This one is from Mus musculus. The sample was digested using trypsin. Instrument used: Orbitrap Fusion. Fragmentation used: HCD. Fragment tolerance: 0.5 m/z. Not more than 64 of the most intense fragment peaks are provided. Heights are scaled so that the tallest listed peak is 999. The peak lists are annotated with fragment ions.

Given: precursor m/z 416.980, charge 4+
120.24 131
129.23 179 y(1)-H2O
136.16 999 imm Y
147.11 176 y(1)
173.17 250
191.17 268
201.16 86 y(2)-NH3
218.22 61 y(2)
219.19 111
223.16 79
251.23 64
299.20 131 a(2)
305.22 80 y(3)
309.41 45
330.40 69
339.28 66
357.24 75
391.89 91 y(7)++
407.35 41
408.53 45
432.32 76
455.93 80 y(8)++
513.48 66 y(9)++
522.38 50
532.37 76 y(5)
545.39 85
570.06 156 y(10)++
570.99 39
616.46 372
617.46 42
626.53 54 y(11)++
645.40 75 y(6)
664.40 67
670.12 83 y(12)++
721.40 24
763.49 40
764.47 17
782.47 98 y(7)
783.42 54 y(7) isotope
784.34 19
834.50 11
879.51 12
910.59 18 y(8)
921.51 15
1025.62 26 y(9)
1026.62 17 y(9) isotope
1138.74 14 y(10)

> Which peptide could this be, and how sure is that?
YYSILDKHLNLSAK 0.99

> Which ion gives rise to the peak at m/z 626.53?
The peak at m/z 626.53 comes from y(11)++, that is, the last 11 residues (ILDKHLNLSAK), charge 2+.